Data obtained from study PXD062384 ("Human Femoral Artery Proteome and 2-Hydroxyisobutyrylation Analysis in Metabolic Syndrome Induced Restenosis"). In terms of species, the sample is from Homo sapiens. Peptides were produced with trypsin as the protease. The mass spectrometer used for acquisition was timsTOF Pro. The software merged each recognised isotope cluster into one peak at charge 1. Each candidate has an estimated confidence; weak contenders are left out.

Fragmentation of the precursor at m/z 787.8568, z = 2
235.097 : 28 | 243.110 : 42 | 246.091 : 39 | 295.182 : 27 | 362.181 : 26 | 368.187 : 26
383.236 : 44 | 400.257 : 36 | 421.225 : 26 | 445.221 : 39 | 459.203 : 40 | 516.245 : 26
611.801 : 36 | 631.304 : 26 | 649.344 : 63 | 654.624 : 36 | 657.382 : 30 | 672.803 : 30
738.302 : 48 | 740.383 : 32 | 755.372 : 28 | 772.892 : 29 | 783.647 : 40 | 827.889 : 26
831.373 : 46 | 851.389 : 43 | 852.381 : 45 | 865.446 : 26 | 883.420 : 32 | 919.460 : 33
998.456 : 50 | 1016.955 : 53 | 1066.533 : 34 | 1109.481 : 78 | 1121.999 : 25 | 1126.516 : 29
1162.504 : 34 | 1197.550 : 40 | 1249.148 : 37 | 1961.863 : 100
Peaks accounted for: y6+ (738.30) | y7+ (851.39) | y8+ (998.46) | y9-NH3+ (1109.48) | y9+ (1126.52) | y10+ (1197.55)
Match: DVYAQFLEMTDDK
Certainty: good
Also possible: -
Molecular formula: C69H103N15O25S
Theoretical neutral mass: 1573.6970 Da
Mass error: +1.3 ppm
Bonds covered: 5 of 12
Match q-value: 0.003
From protein: WD repeat domain phosphoinositide-interacting protein 3 (WDR45B, Q5MNZ6)
Species: Homo sapiens
Order taken from the database: D1-Y3, E8-K13